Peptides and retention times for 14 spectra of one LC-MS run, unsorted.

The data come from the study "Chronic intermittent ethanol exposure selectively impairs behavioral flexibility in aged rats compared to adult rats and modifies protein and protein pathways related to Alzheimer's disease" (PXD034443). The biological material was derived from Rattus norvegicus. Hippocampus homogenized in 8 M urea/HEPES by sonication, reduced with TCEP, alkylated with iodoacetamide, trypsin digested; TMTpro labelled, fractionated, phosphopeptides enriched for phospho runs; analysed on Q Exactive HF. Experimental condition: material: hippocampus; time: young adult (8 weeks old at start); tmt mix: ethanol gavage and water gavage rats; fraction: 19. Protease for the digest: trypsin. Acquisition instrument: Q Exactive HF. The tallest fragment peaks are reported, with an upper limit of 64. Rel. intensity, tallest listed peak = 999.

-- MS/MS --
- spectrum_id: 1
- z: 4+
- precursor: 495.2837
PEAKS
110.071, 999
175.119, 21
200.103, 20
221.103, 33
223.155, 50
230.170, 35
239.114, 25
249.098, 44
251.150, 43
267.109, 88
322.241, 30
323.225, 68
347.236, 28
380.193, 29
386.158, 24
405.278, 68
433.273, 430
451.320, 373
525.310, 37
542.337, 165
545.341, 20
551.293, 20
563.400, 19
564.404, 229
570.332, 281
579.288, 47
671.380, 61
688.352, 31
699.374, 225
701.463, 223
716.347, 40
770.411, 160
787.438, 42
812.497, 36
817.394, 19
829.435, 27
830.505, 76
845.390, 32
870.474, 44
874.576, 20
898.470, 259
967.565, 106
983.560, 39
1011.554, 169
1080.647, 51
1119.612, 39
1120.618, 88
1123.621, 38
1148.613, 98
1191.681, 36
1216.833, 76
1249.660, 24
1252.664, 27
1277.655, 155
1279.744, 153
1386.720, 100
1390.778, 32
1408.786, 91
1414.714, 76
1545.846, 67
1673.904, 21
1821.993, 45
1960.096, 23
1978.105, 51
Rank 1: [TMTpro]-QHEAQLHEHIK[TMTpro], 0.99
Peak labels:
| m/z | ion |
|---|---|
| 451.32 | y1 |
| 564.40 | y2 |
| 701.46 | y3 |
| 830.51 | y4 |
| 967.57 | y5 |
| 1080.65 | y6 |
| 1279.74 | y8 |
| 1408.79 | y9 |
| 1545.85 | y10 |
| 433.27 | b1 |
| 570.33 | b2 |
| 699.37 | b3 |
| 770.41 | b4 |
| 898.47 | b5 |
| 1011.55 | b6 |
| 1148.61 | b7 |
| 1277.66 | b8 |
| 1414.71 | b9 |
| 812.50 | y4-H2O |
| 1191.68 | y7-NH3 |
| 1390.78 | y9-H2O |
| 405.28 | a1 |
| 542.34 | a2 |
| 671.38 | a3 |
| 870.47 | a5 |
| 983.56 | a6 |
| 1120.62 | a7 |
| 1249.66 | a8 |
| 1386.72 | a9 |
| 1978.11 | parent |
| 200.10 | internal AQ |
| 223.16 | internal LH-CO |
| 239.11 | internal HE-CO |
| 249.10 | internal HE-H2O |
| 251.15 | internal LH |
| 267.11 | internal HE |
| 380.19 | internal LHE |
| 110.07 | imm H |
Recorded at 25.3 min

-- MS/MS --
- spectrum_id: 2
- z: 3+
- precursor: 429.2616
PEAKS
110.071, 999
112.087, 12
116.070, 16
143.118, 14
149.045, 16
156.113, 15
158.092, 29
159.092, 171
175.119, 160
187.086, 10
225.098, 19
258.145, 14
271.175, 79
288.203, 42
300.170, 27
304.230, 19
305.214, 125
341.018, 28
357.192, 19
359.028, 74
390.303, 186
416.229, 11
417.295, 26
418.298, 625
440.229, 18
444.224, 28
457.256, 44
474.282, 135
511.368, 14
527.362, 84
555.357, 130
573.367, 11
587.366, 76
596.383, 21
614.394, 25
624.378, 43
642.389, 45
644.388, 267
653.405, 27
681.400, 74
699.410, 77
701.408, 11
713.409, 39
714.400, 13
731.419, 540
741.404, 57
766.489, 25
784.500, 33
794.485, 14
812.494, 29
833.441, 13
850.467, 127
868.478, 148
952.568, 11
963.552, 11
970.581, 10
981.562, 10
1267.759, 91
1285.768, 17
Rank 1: [TMTpro]-LHSGLWLR, 0.99
Peak labels:
| m/z | ion |
|---|---|
| 175.12 | y1 |
| 288.20 | y2 |
| 474.28 | y3 |
| 587.37 | y4 |
| 644.39 | y5 |
| 731.42 | y6 |
| 868.48 | y7 |
| 418.30 | b1 |
| 555.36 | b2 |
| 642.39 | b3 |
| 699.41 | b4 |
| 812.49 | b5 |
| 158.09 | y1-NH3 |
| 271.18 | y2-NH3 |
| 457.26 | y3-NH3 |
| 713.41 | y6-H2O |
| 714.40 | y6-NH3 |
| 850.47 | y7-H2O |
| 624.38 | b3-H2O |
| 681.40 | b4-H2O |
| 794.49 | b5-H2O |
| 390.30 | a1 |
| 527.36 | a2 |
| 614.39 | a3 |
| 784.50 | a5 |
| 1285.77 | parent |
| 225.10 | internal HS |
| 258.15 | internal SGL |
| 300.17 | internal LW |
| 357.19 | internal GLW |
| 444.22 | internal SGLW |
| 110.07 | imm H |
| 112.09 | imm R-NH3 |
| 159.09 | imm W |
| 305.21 | whole tag |
Recorded at 51.6 min

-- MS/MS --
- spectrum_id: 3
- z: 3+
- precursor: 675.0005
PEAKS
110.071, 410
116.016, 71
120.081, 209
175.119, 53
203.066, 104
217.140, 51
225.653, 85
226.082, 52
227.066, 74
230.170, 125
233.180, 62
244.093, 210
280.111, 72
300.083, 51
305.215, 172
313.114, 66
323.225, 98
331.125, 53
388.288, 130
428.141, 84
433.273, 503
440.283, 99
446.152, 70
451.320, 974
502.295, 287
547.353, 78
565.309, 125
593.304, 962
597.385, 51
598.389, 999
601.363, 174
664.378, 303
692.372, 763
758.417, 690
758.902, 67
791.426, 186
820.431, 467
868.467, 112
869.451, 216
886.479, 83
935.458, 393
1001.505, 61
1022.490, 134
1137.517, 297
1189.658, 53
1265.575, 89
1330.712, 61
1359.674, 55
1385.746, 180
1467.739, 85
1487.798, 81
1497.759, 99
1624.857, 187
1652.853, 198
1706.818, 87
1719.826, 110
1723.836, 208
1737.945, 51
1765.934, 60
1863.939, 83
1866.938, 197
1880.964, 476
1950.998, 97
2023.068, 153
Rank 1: [TMTpro]-QC[Carbamidomethyl]VQDSDQC[Carbamidomethyl]FK[TMTpro], 0.99
Peak labels:
| m/z | ion |
|---|---|
| 451.32 | y1 |
| 598.39 | y2 |
| 758.42 | y3 |
| 886.48 | y4 |
| 1001.51 | y5 |
| 433.27 | b1 |
| 593.30 | b2 |
| 692.37 | b3 |
| 820.43 | b4 |
| 935.46 | b5 |
| 1022.49 | b6 |
| 1137.52 | b7 |
| 1265.58 | b8 |
| 868.47 | y4-H2O |
| 869.45 | y4-NH3 |
| 565.31 | a2 |
| 664.38 | a3 |
| 203.07 | internal DS |
| 244.09 | internal QD |
| 313.11 | internal QDS-H2O |
| 331.13 | internal QDS |
| 446.15 | internal QDSD |
| 120.08 | imm F |
| 305.22 | whole tag |
Recorded at 42.5 min

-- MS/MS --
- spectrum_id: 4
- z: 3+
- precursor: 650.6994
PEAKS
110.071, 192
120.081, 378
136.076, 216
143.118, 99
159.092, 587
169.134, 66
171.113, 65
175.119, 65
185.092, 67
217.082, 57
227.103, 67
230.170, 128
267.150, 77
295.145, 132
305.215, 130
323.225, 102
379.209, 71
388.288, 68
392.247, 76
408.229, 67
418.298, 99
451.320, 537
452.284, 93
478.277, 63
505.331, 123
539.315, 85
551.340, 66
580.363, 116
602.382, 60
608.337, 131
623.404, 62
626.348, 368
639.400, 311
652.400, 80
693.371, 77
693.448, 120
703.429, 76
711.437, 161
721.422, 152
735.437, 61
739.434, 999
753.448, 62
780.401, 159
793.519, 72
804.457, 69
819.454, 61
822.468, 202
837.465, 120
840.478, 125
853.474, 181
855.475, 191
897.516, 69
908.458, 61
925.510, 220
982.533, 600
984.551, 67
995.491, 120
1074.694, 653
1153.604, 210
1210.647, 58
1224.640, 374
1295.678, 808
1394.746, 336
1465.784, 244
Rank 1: [TMTpro]-FSSLWGLDTTSK[TMTpro], 0.99
Peak labels:
| m/z | ion |
|---|---|
| 451.32 | y1 |
| 639.40 | y3 |
| 855.48 | y5 |
| 452.28 | b1 |
| 539.32 | b2 |
| 626.35 | b3 |
| 739.43 | b4 |
| 925.51 | b5 |
| 982.53 | b6 |
| 1210.65 | b8 |
| 837.47 | y5-H2O |
| 608.34 | b3-H2O |
| 721.42 | b4-H2O |
| 711.44 | a4 |
| 897.52 | a5 |
| 143.12 | internal GL-CO |
| 171.11 | internal GL |
| 217.08 | internal DT |
| 120.08 | imm F |
| 159.09 | imm W |
| 305.22 | whole tag |
Recorded at 87.7 min

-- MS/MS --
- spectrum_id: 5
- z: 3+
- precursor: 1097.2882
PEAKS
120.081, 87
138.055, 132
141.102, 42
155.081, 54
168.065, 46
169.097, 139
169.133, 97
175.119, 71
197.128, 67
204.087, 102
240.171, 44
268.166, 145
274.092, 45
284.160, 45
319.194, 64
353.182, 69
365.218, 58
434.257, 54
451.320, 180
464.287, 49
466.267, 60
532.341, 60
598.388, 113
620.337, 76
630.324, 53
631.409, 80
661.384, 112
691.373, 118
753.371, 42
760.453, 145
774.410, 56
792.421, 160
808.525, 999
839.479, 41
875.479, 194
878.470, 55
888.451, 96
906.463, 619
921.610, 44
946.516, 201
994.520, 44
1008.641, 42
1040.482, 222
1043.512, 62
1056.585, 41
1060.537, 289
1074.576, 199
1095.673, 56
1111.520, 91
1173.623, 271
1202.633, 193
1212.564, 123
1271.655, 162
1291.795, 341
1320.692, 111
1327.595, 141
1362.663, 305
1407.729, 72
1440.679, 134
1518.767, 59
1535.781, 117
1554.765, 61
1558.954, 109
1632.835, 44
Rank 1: [TMTpro]-EWATNPGLFSQPVPAVPVSSIPLFK[TMTpro], 0.99
Peak labels:
| m/z | ion |
|---|---|
| 451.32 | y1 |
| 598.39 | y2 |
| 808.53 | y4 |
| 921.61 | y5 |
| 1008.64 | y6 |
| 1095.67 | y7 |
| 1291.80 | y9 |
| 1558.95 | y12 |
| 434.26 | b1 |
| 620.34 | b2 |
| 691.37 | b3 |
| 792.42 | b4 |
| 906.46 | b5 |
| 1060.54 | b7 |
| 1173.62 | b8 |
| 1320.69 | b9 |
| 1407.73 | b10 |
| 1535.78 | b11 |
| 1632.84 | b12 |
| 774.41 | b4-H2O |
| 888.45 | b5-H2O |
| 1043.51 | b7-NH3 |
| 1518.77 | b11-NH3 |
| 878.47 | a5 |
| 141.10 | internal PA-CO |
| 155.08 | internal PG |
| 169.10 | internal PA |
| 169.13 | internal PV-CO |
| 197.13 | internal PV |
| 268.17 | internal PGL |
| 284.16 | internal PVS |
| 365.22 | internal PVPA |
| 464.29 | internal PVPAV |
| 630.32 | internal PGLFSQ |
| 120.08 | imm F |
Recorded at 103.6 min

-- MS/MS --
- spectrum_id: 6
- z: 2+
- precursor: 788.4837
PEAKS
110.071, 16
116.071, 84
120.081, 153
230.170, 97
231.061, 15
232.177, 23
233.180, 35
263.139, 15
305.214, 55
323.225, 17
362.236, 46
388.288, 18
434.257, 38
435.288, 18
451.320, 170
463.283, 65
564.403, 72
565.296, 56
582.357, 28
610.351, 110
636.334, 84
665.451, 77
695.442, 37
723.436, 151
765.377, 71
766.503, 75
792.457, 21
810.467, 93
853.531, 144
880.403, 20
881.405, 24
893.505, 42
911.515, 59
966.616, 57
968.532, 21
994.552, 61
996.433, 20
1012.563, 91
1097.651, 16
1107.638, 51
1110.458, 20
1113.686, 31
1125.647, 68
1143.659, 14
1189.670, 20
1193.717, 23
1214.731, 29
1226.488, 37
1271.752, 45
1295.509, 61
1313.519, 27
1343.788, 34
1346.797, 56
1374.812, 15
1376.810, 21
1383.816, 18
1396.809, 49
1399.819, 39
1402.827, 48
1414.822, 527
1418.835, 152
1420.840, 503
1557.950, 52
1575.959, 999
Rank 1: [TMTpro]-GTFLSTTLK[TMTpro], 0.99
Peak labels:
| m/z | ion |
|---|---|
| 451.32 | y1 |
| 564.40 | y2 |
| 665.45 | y3 |
| 766.50 | y4 |
| 853.53 | y5 |
| 966.62 | y6 |
| 1113.69 | y7 |
| 1214.73 | y8 |
| 362.24 | b1 |
| 463.28 | b2 |
| 610.35 | b3 |
| 723.44 | b4 |
| 810.47 | b5 |
| 911.52 | b6 |
| 1012.56 | b7 |
| 1125.65 | b8 |
| 792.46 | b5-H2O |
| 893.51 | b6-H2O |
| 994.55 | b7-H2O |
| 1107.64 | b8-H2O |
| 435.29 | a2 |
| 582.36 | a3 |
| 695.44 | a4 |
| 1097.65 | a8 |
| 1575.96 | parent |
| 120.08 | imm F |
| 305.21 | whole tag |
Probable co-eluting peptide: [TMTpro]-EMAEDDDDSFP/2 at m/z 787.83, with y1 116.07, y2 263.14, b2 565.30, b3 636.33, b4 765.38, b5 880.40, b7 1110.46
Recorded at 70.3 min

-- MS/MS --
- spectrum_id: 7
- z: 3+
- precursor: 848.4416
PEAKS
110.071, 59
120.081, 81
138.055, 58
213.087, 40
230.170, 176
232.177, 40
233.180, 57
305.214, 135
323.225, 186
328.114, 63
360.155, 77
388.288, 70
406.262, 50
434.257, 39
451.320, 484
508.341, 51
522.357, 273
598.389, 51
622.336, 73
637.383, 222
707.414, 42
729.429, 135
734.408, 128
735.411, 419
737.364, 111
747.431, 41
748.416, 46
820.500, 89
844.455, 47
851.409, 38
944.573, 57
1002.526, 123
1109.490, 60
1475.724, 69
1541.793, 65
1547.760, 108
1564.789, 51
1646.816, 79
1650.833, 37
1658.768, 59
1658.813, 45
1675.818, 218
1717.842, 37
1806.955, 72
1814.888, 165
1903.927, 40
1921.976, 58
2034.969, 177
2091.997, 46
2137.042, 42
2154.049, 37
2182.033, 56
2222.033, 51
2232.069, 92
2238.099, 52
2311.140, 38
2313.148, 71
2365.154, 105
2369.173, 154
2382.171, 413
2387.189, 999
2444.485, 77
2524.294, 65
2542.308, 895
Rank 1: [TMTpro]-TTDDNEEK[TMTpro]GTDMFK[TMTpro], 0.99
Peak labels:
| m/z | ion |
|---|---|
| 451.32 | y1 |
| 598.39 | y2 |
| 729.43 | y3 |
| 844.46 | y4 |
| 1002.53 | y6 |
| 1806.96 | y10 |
| 1921.98 | y11 |
| 406.26 | b1 |
| 622.34 | b3 |
| 737.36 | b4 |
| 851.41 | b5 |
| 1109.49 | b7 |
| 1541.79 | b8 |
| 1814.89 | b11 |
| 120.08 | imm F |
| 305.21 | whole tag |
Recorded at 50.7 min

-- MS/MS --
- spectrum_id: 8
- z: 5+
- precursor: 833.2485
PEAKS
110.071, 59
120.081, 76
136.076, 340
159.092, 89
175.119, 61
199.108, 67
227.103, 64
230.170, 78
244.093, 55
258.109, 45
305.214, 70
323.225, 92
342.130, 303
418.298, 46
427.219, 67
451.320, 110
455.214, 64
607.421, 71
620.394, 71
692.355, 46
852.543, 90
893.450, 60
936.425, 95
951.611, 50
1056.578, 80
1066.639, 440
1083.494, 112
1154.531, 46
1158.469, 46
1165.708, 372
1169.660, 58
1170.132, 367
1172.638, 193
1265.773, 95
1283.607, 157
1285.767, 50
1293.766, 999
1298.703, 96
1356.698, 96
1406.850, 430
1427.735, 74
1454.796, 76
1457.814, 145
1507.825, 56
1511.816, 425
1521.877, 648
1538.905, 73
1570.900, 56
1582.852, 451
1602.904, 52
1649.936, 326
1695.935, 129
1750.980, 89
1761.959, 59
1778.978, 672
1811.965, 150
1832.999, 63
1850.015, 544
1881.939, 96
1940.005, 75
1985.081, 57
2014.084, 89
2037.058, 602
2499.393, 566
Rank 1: [TMTpro]-K[TMTpro]DVDVQIDQEAYLPEDIAGGVEIYNGDRK[TMTpro], 0.99
Peak labels:
| m/z | ion |
|---|---|
| 451.32 | y1 |
| 607.42 | y2 |
| 1056.58 | y6 |
| 1169.66 | y7 |
| 1298.70 | y8 |
| 1454.80 | y10 |
| 1511.82 | y11 |
| 1582.85 | y12 |
| 1695.94 | y13 |
| 1940.01 | y15 |
| 2037.06 | y16 |
| 852.54 | b2 |
| 951.61 | b3 |
| 1066.64 | b4 |
| 1165.71 | b5 |
| 1293.77 | b6 |
| 1406.85 | b7 |
| 1521.88 | b8 |
| 1649.94 | b9 |
| 1778.98 | b10 |
| 1850.02 | b11 |
| 1761.96 | b10-NH3 |
| 1833.00 | b11-NH3 |
| 1265.77 | a6 |
| 1750.98 | a10 |
| 199.11 | internal PE-CO |
| 227.10 | internal PE |
| 244.09 | internal DQ |
| 258.11 | internal QE |
| 342.13 | internal PED |
| 455.21 | internal LPED |
| 136.08 | imm Y |
| 305.21 | whole tag |
Recorded at 80.2 min

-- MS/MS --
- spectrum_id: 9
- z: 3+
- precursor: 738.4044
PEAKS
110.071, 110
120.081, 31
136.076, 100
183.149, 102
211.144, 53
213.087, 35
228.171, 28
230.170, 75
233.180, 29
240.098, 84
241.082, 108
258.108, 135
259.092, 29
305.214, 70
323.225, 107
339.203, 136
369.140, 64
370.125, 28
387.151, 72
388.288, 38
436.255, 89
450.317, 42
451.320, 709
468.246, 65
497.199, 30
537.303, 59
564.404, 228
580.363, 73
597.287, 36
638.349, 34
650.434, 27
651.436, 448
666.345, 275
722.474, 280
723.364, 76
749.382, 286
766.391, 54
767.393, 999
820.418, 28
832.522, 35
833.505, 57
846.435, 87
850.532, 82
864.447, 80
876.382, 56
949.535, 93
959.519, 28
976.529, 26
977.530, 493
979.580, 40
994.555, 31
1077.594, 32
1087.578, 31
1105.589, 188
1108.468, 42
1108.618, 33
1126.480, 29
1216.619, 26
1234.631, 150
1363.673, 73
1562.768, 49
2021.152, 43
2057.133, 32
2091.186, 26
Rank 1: [TMTpro]-MTETPIQEEQASIK[TMTpro], 0.99
Peak labels:
| m/z | ion |
|---|---|
| 451.32 | y1 |
| 564.40 | y2 |
| 651.44 | y3 |
| 722.47 | y4 |
| 850.53 | y5 |
| 979.58 | y6 |
| 1108.62 | y7 |
| 436.26 | b1 |
| 537.30 | b2 |
| 666.35 | b3 |
| 767.39 | b4 |
| 864.45 | b5 |
| 977.53 | b6 |
| 1105.59 | b7 |
| 1234.63 | b8 |
| 1363.67 | b9 |
| 1562.77 | b11 |
| 832.52 | y5-H2O |
| 833.51 | y5-NH3 |
| 749.38 | b4-H2O |
| 846.44 | b5-H2O |
| 959.52 | b6-H2O |
| 1087.58 | b7-H2O |
| 1216.62 | b8-H2O |
| 638.35 | a3 |
| 949.54 | a6 |
| 1077.59 | a7 |
| 183.15 | internal PI-CO |
| 211.14 | internal PI |
| 240.10 | internal QE-H2O |
| 241.08 | internal EE-H2O |
| 258.11 | internal QE |
| 259.09 | internal EE |
| 339.20 | internal PIQ |
| 369.14 | internal QEE-H2O |
| 387.15 | internal QEE |
| 468.25 | internal PIQE |
| 597.29 | internal PIQEE |
| 305.21 | whole tag |
Recorded at 61.7 min

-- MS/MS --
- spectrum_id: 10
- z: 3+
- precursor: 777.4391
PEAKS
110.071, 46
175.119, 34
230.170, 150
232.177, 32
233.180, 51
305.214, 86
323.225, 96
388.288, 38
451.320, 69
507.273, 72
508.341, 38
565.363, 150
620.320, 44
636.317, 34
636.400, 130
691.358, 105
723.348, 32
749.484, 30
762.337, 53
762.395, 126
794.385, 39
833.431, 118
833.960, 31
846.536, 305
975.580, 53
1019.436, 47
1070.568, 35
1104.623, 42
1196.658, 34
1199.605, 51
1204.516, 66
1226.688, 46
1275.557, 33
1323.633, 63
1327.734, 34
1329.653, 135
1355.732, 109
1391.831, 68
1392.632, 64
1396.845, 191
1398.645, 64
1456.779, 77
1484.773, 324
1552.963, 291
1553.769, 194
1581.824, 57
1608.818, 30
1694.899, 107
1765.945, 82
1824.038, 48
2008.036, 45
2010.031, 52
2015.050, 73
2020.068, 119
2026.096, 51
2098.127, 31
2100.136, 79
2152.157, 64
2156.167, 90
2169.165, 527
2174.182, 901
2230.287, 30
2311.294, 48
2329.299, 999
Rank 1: [TMTpro]-SDESAK[TMTpro]EEPLAGGK[TMTpro], 0.99
Peak labels:
| m/z | ion |
|---|---|
| 451.32 | y1 |
| 508.34 | y2 |
| 565.36 | y3 |
| 636.40 | y4 |
| 749.48 | y5 |
| 846.54 | y6 |
| 975.58 | y7 |
| 1104.62 | y8 |
| 1824.04 | y12 |
| 507.27 | b2 |
| 636.32 | b3 |
| 723.35 | b4 |
| 794.39 | b5 |
| 1226.69 | b6 |
| 1355.73 | b7 |
| 1484.77 | b8 |
| 1581.82 | b9 |
| 1694.90 | b10 |
| 1765.95 | b11 |
| 1327.73 | a7 |
| 1456.78 | a8 |
| 305.21 | whole tag |
Recorded at 41.6 min

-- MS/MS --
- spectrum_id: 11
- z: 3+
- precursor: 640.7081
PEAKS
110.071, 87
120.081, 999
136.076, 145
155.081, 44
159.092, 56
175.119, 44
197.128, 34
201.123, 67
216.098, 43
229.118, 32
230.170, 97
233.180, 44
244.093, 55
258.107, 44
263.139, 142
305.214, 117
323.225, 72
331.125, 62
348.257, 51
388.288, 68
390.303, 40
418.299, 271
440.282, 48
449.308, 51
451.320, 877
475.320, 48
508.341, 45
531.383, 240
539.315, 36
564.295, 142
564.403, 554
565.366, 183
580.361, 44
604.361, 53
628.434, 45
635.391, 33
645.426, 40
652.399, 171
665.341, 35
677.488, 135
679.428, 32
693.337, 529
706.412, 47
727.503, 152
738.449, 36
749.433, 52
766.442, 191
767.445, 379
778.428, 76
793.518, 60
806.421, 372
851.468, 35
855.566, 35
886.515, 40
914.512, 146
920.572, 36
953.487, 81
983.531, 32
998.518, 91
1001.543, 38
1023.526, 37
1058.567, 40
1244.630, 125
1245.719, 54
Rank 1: [TMTpro]-LFSNFSGADLLK[TMTpro], 0.99
Peak labels:
| m/z | ion |
|---|---|
| 451.32 | y1 |
| 564.40 | y2 |
| 677.49 | y3 |
| 920.57 | y6 |
| 418.30 | b1 |
| 565.37 | b2 |
| 652.40 | b3 |
| 766.44 | b4 |
| 390.30 | a1 |
| 738.45 | a4 |
| 201.12 | internal DL-CO |
| 216.10 | internal SGA |
| 229.12 | internal DL |
| 244.09 | internal GAD |
| 331.13 | internal SGAD |
| 120.08 | imm F |
| 305.21 | whole tag |
Recorded at 93.2 min

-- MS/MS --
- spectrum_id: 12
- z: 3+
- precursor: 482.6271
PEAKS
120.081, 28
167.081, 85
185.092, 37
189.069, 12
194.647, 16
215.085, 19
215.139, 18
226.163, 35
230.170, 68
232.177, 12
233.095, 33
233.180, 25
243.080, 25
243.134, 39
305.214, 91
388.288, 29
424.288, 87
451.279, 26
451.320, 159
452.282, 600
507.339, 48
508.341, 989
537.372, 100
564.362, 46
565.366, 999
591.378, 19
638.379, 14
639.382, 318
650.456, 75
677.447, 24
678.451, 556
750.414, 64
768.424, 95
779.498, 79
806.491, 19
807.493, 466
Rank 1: [TMTpro]-FLLEMGK[TMTpro], 0.99
Peak labels:
| m/z | ion |
|---|---|
| 451.32 | y1 |
| 226.16 | y1^2 |
| 508.34 | y2 |
| 639.38 | y3 |
| 768.42 | y4 |
| 452.28 | b1 |
| 565.37 | b2 |
| 678.45 | b3 |
| 807.49 | b4 |
| 750.41 | y4-H2O |
| 424.29 | a1 |
| 537.37 | a2 |
| 650.46 | a3 |
| 779.50 | a4 |
| 189.07 | internal MG |
| 215.14 | internal LE-CO |
| 243.13 | internal LE |
| 120.08 | imm F |
| 305.21 | whole tag |
Recorded at 82.4 min

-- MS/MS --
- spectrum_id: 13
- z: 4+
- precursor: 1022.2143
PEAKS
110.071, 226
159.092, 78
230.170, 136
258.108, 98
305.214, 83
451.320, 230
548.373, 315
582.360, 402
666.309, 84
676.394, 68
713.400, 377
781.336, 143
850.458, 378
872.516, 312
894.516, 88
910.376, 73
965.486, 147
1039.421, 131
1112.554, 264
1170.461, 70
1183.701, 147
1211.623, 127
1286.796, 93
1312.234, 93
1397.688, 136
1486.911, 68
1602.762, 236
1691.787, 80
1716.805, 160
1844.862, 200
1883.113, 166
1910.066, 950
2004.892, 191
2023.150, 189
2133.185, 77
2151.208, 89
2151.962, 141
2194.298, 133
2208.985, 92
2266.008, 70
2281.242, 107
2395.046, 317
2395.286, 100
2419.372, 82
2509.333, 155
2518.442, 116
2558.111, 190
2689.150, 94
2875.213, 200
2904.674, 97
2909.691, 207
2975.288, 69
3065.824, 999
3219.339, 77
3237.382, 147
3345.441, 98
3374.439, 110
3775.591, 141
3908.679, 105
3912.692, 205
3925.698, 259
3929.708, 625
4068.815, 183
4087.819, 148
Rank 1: [TMTpro]-MDDDEEMK[TMTpro]NQC[Carbamidomethyl]FGGEYMGEVFDHMMK[TMTpro], 0.99
Peak labels:
| m/z | ion |
|---|---|
| 451.32 | y1 |
| 582.36 | y2 |
| 713.40 | y3 |
| 850.46 | y4 |
| 965.49 | y5 |
| 1112.55 | y6 |
| 1211.62 | y7 |
| 1397.69 | y9 |
| 1691.79 | y11 |
| 666.31 | b3 |
| 781.34 | b4 |
| 910.38 | b5 |
| 1039.42 | b6 |
| 1170.46 | b7 |
| 1602.76 | b8 |
| 1716.81 | b9 |
| 1844.86 | b10 |
| 2004.89 | b11 |
| 2151.96 | b12 |
| 2208.99 | b13 |
| 2266.01 | b14 |
| 2395.05 | b15 |
| 2558.11 | b16 |
| 2689.15 | b17 |
| 2875.21 | b19 |
| 3219.34 | b22-NH3 |
| 110.07 | imm H |
| 305.21 | whole tag |
Recorded at 84.4 min

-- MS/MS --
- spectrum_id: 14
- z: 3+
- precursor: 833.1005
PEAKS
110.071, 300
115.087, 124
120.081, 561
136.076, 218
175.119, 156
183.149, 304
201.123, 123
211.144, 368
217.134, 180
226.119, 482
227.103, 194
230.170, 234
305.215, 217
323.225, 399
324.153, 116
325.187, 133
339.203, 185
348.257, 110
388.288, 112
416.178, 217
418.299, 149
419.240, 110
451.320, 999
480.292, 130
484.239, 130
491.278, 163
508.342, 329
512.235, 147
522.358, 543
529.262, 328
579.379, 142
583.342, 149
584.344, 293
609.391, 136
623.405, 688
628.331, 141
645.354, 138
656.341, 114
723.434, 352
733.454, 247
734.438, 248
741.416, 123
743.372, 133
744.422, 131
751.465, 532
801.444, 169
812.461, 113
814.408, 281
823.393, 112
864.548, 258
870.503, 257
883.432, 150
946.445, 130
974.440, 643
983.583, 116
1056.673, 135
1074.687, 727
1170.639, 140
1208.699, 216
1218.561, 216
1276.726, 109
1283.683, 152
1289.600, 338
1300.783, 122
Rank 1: [TMTpro]-YGMSAC[Carbamidomethyl]PFAPQLFGSAGK[TMTpro], 0.99
Peak labels:
| m/z | ion |
|---|---|
| 451.32 | y1 |
| 508.34 | y2 |
| 579.38 | y3 |
| 723.43 | y5 |
| 870.50 | y6 |
| 983.58 | y7 |
| 1208.70 | y9 |
| 656.34 | b3 |
| 743.37 | b4 |
| 814.41 | b5 |
| 974.44 | b6 |
| 1218.56 | b8 |
| 1289.60 | b9 |
| 946.45 | a6 |
| 339.20 | internal PQL |
| 120.08 | imm F |
| 136.08 | imm Y |
| 305.22 | whole tag |
Recorded at 87.8 min